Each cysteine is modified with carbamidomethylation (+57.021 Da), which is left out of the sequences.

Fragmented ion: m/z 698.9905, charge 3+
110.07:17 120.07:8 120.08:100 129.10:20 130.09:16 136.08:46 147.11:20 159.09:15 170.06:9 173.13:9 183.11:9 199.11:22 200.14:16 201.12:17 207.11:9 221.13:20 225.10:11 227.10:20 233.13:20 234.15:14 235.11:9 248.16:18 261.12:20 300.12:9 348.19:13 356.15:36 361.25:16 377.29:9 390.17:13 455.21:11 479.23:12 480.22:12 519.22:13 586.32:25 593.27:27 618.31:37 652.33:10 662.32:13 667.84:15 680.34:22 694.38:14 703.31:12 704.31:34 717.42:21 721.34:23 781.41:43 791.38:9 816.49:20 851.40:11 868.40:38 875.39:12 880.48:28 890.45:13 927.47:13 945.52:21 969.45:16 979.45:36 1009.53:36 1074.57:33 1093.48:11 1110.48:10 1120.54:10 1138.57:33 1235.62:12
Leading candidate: N(+0.98)LNHSLPSDFTFQNMNSK, 0.80; or NLN(+0.98)HSLPSDFTFQNMNSK, 0.20
The doubt is over which residue is modified.
Precursor neutral mass: 2093.950 Da
Annotation (best match):
  120.08 Imm-F
  868.40 y7+
  979.45 b9+
  704.31 y6-NH3+
  593.27 y5+
  721.34 y6+
  680.34 b6+
  129.10 y1-H2O+
  147.11 y1+
  201.12 a2+
  110.07 Imm-H
  969.45 y8+
  130.09 y1-NH3+
  234.15 y2+
  348.19 y3+
  662.32 b6-H2O+
  703.31 y6-H2O+
  480.22 b4+
  479.23 y4+
  300.12 int(PSD)

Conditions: Species of origin: Homo sapiens. Sample details: strain: HEK293T; material: cells; treatment: insulin; dose: 100 nM; time: 30 min; extract: anti-FLAG immunoprecipitation. The digest was prepared with trypsin. The instrument in this experiment was Orbitrap Fusion Lumos. The software merged each recognised isotope cluster into one peak at charge 1.